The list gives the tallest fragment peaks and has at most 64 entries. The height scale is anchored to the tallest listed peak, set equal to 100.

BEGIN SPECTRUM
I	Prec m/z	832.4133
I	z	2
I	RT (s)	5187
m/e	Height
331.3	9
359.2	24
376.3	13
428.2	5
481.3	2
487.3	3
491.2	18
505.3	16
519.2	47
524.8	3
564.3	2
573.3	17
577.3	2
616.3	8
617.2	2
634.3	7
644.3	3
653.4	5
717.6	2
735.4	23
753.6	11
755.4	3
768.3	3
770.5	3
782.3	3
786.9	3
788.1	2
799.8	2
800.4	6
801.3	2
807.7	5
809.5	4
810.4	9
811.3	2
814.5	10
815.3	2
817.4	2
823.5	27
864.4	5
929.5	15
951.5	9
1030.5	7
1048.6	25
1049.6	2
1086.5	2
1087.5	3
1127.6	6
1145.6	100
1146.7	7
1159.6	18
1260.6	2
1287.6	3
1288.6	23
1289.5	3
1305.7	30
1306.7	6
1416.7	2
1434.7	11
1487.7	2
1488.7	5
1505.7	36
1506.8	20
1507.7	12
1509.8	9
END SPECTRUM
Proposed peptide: [+229.1629]-EC[+57.0215]PPSETEEK[+229.1629]
ID confidence: confident, 99%
Next best: none found
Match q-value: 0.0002
Species: Rattus norvegicus
Neutral mass: 1662.812 Da
Peaks accounted for: a1 (331.3), b1 (359.2), y1 (376.3), y2-H2O (487.3), a2 (491.2), y2 (505.3), b2 (519.2), y7(2+) (524.8), y8(2+) (573.3), b3 (616.3), b3 isotope (617.2), y3 (634.3), y9-H2O(2+) (644.3), y9(2+) (653.4), y4-H2O (717.6), y4 (735.4), b5-H2O (782.3), b5 (800.4), b5 isotope (801.3), parent-H2O(2+) (823.5), y5 (864.4), b6 (929.5), y6 (951.5), b7 (1030.5), y7 (1048.6), y7 isotope (1049.6), y8-H2O (1127.6), y8 (1145.6), y8 isotope (1146.7), b8 (1159.6), a9 (1260.6), y9-H2O (1287.6), b9 (1288.6), b9 isotope (1289.5), y9 (1305.7), y9 isotope (1306.7)

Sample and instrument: The analysed material came from Rattus norvegicus. The peptides result from digestion with trypsin. Spectra from Orbitrap Fusion Lumos, fragmentation method CID. Fragments were measured at unit resolution, so match them within 0.5 m/z.